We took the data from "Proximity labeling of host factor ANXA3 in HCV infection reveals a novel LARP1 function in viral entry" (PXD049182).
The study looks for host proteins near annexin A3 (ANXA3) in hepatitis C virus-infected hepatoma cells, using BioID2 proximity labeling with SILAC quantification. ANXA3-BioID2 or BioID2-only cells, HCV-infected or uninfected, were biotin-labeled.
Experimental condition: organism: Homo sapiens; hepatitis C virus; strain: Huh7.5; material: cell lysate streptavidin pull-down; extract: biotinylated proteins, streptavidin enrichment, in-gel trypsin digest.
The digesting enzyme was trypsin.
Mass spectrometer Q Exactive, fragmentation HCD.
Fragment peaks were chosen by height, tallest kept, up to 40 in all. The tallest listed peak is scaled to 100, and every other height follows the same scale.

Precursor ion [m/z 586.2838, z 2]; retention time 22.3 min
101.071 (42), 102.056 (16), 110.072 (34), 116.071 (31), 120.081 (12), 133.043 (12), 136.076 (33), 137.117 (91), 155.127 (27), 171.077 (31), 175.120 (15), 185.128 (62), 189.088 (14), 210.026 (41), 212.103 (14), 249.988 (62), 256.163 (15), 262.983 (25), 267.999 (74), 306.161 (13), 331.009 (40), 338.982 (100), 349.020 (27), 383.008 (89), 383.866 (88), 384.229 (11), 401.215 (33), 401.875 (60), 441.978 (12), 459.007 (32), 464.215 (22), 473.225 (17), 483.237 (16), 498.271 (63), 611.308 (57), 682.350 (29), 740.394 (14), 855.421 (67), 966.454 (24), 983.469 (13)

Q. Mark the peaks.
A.
y7 855.421
y4 498.271
y1 185.128
immonium Q 101.071
b2-H2O 171.077
y8-NH3 966.454
immonium E 102.056
y8-H2O 2+ 483.237
y2 256.163
b2 189.088
y6 740.394
y8 983.469
y3 384.229

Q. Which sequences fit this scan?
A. STQDEINQAR(+10.01)
Reliability: 99%

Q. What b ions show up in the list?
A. b2.

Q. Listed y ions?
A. y1, y2, y3, y4, y6, y7 and y8.

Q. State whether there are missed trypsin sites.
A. No missed cleavages.